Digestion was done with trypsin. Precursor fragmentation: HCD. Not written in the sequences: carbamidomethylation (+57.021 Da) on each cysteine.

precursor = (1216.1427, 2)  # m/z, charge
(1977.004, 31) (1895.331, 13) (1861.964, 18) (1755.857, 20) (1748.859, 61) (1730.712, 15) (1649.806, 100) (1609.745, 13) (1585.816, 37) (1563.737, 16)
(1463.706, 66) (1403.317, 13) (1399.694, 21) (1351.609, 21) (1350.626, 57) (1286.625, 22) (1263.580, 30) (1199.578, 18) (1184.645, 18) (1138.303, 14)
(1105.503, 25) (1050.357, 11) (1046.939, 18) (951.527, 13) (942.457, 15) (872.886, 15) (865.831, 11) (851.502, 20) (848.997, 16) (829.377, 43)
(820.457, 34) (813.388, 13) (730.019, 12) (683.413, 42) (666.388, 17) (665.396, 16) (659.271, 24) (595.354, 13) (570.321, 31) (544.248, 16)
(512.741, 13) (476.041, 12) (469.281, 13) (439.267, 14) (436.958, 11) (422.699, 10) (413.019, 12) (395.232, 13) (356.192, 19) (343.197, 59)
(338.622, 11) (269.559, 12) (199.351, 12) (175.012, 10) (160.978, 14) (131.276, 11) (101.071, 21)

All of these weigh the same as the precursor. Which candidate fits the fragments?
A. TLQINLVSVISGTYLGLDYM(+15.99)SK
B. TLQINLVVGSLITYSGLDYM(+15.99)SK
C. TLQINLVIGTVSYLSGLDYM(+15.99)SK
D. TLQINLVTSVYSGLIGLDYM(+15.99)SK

A

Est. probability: 0.99
Fragment matches: 101.071 -> imm. Q, 343.197 -> b_3, 356.192 -> int(QIN), 544.248 -> y_4, 570.321 -> b_5, 659.271 -> y_5, 665.396 -> b_6-H2O, 666.388 -> b_6-NH3, 683.413 -> b_6, 829.377 -> y_7, 851.502 -> b_8-H2O, 942.457 -> y_8, 1105.503 -> y_9, 1263.580 -> y_11, 1286.625 -> y_12-CH4SO, 1350.626 -> y_12, 1463.706 -> y_13, 1585.816 -> y_15-CH4SO, 1649.806 -> y_15, 1748.859 -> y_16, 1861.964 -> y_17